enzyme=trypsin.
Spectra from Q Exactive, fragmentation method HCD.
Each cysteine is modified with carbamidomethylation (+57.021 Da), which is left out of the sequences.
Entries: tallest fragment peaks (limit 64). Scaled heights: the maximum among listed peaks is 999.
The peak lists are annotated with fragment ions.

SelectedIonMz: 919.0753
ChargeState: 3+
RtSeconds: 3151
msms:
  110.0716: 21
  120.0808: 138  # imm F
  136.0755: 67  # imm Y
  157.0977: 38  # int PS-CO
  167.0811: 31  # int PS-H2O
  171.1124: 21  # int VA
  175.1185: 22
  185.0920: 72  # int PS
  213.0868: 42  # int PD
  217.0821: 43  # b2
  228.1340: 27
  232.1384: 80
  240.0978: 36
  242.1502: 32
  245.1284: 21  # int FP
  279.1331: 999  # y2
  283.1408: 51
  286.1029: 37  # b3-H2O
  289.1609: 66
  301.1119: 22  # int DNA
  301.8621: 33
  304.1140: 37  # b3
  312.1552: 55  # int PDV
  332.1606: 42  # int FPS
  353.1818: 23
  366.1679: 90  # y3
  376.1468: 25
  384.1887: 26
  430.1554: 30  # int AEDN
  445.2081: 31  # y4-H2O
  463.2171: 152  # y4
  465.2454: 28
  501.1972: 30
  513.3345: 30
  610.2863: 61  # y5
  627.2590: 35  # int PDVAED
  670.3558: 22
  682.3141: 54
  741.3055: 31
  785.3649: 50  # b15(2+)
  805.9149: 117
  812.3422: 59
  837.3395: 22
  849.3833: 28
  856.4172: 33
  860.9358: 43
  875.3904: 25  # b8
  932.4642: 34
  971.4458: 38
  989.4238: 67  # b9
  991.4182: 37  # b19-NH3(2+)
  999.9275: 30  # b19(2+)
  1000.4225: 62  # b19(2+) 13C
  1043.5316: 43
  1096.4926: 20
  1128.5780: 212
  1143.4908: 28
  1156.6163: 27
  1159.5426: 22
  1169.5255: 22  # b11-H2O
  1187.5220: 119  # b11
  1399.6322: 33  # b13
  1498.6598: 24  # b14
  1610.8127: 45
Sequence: TDSVSNDRNPTPDVAEDNAFFPSPY
Reliability: 99%
Chemical formula: C119H171N31O45
Precursor error: -0.2 ppm
Matched intensity: 64%
Backbone bonds with an ion: 13 of 24
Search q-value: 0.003
Precursor neutral mass: 2754.204 Da
Peptide ends: one end was not made by the enzyme